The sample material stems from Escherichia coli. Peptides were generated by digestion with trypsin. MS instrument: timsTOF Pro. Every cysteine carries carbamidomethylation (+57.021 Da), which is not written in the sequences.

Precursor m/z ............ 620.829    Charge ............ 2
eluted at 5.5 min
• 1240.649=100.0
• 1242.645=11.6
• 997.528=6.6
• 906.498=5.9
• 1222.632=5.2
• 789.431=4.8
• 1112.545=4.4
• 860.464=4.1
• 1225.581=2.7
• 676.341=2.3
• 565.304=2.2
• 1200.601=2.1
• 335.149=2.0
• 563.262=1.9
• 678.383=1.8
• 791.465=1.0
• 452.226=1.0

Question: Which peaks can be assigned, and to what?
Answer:
1240.65: prec
997.53: y8
906.50: b8
789.43: y6
1112.55: y9
860.46: y7
676.34: y5
565.30: b5
335.15: y2
563.26: y4
678.38: b6
791.47: b7
452.23: b4

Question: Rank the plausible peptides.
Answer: KDHALLIDCR
ID confidence: 99%

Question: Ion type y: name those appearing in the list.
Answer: y2, y4, y5, y6, y7, y8 and y9.